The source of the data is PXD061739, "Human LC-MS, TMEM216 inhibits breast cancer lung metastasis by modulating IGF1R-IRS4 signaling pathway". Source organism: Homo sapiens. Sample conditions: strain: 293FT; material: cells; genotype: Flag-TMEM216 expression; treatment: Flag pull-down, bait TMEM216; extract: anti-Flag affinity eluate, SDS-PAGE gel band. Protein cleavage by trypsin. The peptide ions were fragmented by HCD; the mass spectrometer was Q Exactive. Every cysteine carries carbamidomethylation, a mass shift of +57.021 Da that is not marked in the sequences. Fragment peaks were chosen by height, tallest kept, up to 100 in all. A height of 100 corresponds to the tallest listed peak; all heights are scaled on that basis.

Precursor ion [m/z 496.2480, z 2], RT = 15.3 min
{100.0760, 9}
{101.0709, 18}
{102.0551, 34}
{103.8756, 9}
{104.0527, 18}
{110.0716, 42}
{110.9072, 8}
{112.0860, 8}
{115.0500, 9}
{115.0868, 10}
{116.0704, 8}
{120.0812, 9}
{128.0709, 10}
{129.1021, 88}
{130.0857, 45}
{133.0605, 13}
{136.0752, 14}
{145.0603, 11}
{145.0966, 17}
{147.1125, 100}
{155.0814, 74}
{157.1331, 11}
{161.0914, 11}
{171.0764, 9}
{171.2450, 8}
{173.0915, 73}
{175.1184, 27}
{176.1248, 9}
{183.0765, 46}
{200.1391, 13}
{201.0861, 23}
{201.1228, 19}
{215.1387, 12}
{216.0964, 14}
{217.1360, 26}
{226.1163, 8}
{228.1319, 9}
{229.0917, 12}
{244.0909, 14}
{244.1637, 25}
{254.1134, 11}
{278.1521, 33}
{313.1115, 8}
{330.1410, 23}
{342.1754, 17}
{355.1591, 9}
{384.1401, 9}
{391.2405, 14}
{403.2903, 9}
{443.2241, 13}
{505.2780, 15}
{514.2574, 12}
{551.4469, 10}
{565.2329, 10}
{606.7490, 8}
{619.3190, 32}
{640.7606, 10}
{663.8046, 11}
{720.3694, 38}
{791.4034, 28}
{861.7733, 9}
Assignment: EAATNNLMK (prob. 0.99)
PTMs: none | Theoretical neutral mass: 990.4804 Da | Share of listed intensity explained: 57% | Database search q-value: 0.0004 | Source protein: Serine/threonine-protein phosphatase 2A 65 kDa regulatory subunit A beta isoform (PPP2R1B, P30154) | Species: Homo sapiens | Order not shown by the fragments: E1-A2
Peak annotations: 102.0551 (a1+), 104.0527 (imm M), 129.1021 (y1-H2O+), 130.0857 (y1-NH3+), 147.1125 (y1+), 173.0915 (a2+), 183.0765 (b2-H2O+), 200.1391 (internal NL-CO), 201.0861 (b2+), 216.0964 (internal TN), 228.1319 (internal NL), 229.0917 (internal NN), 254.1134 (b3-H2O+), 278.1521 (y2+), 330.1410 (internal TNN), 342.1754 (internal NNL), 355.1591 (b4-H2O+), 391.2405 (y3+), 443.2241 (internal TNNL), 505.2780 (y4+), 619.3190 (y5+), 720.3694 (y6+), 791.4034 (y7+)